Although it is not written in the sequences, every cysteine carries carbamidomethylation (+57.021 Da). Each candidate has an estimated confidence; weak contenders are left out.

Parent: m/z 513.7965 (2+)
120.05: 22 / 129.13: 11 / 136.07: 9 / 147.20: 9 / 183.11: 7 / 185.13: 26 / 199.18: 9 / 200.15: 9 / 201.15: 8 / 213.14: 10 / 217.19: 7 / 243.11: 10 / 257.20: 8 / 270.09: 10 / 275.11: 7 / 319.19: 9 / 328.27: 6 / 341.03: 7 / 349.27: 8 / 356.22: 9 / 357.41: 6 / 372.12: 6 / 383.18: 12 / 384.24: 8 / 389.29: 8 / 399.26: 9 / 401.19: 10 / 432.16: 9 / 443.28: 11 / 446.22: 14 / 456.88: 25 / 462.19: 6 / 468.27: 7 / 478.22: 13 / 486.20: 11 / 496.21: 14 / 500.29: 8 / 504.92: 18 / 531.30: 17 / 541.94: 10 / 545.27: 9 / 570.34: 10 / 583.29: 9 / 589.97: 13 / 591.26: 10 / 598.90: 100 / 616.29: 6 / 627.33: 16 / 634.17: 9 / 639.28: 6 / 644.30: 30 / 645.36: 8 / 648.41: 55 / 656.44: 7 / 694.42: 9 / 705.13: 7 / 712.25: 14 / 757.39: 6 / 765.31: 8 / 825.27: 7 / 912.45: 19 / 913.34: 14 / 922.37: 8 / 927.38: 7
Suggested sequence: VADPLAAIEK
Estimated confidence: very likely
Modifications: none
Formula: C46H79N11O15
Mass error: +2.7 ppm
Cleavages seen: 5 of 9
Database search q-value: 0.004
Residues whose order the peaks leave open: A2-P4, I8-E9
Peaks accounted for:
mz,ion
644.30,y_6
504.92,parent-H2O^2+
531.30,y_5
627.33,y_6-NH3
496.21,b_5
478.22,b_5-H2O
383.18,b_4
443.28,y_4-NH3
129.13,y_1-H2O
147.20,y_1
645.36,y_6 13C
389.29,y_3
468.27,a_5
927.38,y_9
372.12,y_3-NH3

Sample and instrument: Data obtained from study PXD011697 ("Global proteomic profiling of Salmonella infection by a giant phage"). The material is from Salmonella phage SPN3US. Digestion protease: trypsin. Note that the instrument was Orbitrap Fusion Lumos. Low-resolution MS/MS; allow 0.5 m/z on fragment masses.